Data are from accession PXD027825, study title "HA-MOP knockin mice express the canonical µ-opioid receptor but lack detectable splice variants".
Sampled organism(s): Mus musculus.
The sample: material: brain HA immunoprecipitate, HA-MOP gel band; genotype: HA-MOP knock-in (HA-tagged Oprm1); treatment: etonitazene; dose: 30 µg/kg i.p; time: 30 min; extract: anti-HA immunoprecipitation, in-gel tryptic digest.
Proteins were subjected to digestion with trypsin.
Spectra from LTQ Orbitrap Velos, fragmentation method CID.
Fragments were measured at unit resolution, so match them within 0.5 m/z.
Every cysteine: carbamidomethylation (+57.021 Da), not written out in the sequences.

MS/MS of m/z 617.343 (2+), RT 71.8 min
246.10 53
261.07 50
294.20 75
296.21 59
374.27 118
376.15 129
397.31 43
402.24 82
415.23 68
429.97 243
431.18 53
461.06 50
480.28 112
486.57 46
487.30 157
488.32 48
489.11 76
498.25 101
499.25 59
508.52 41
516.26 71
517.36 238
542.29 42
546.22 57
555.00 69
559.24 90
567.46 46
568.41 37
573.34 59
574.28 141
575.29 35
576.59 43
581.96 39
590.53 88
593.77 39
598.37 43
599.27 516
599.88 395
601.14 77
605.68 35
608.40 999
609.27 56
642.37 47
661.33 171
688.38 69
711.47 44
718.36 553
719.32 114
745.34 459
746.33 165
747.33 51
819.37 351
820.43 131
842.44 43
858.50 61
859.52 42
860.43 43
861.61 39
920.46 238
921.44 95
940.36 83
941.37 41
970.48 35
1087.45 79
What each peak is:
y2+	246.10
y3+	374.27
y4+	487.30
y5+	574.28
y6+	661.33
y7+	718.36
y8+	819.37
y9+	920.46
y10++	517.36
b4+	415.23
b5+	516.26
b6+	573.34
b8+	747.33
b9+	860.43
b3-H2O+	296.21
b4-H2O+	397.31
b5-H2O+	498.25
b7-H2O+	642.37
b9-H2O+	842.44
b10-H2O+	970.48
parent-H2O++	608.40
y5+ iso1	575.29
y7+ iso1	719.32
y8+ iso1	820.43
y9+ iso1	921.44
Proposed sequence: LSLTTGSSIQAR
Est. probability: 99%
Also possible: n/a
Modified residues: none; Molecular formula: C51H92N16O19; Theoretical neutral mass: 1232.6725 Da; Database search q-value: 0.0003; Source protein: Breast cancer anti-estrogen resistance protein 3 homolog (Bcar3, Q9QZK2); Order taken from the database: L1-S2, A11-R12